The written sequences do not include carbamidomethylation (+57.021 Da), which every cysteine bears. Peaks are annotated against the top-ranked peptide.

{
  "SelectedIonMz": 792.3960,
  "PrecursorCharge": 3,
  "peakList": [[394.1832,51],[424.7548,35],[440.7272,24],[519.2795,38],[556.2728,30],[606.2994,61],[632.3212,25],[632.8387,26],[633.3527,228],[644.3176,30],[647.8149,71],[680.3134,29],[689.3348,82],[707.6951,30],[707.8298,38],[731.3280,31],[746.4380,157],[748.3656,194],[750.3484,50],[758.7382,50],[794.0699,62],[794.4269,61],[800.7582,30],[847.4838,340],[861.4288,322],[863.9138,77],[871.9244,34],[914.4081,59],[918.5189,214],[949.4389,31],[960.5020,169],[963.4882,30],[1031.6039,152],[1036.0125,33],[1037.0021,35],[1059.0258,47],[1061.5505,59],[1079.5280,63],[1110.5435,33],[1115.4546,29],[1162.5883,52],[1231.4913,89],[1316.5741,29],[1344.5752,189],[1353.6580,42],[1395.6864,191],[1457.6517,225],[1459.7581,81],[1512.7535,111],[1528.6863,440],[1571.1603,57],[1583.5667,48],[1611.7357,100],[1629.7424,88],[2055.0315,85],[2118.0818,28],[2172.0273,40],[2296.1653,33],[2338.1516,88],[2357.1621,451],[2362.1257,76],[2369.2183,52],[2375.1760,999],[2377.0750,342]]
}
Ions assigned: {"633.3527": "y5", "746.4380": "y6", "847.4838": "y7", "918.5189": "y8", "1031.6039": "y9", "1231.4913": "b11", "1344.5752": "b12", "1457.6517": "b13", "1528.6863": "b14", "1629.7424": "b15", "871.9244": "b16++", "1036.0125": "b18++", "2172.0273": "b19", "1611.7357": "b15-H2O", "1316.5741": "a12", "2375.1760": "precursor"}
Sequence: VCIDSEHSSDTLLATLNK(+86.04)TGK (0.35) or something else (0.65)
Neutral mass: 2374.166 Da

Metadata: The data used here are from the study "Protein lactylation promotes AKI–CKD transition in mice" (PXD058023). The sample was sourced from Mus musculus. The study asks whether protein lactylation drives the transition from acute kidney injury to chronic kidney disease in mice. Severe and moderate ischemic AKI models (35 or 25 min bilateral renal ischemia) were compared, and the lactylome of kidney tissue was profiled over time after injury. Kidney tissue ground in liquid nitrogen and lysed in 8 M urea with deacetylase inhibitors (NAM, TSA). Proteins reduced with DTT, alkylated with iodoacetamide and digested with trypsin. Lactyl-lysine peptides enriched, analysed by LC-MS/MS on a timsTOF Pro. Experimental condition: material: kidney. Enzyme used for proteolysis: trypsin. MS instrument: timsTOF Pro. Peaks come from MaxQuant's processed lists, in which most multiply charged fragments are given as 1+.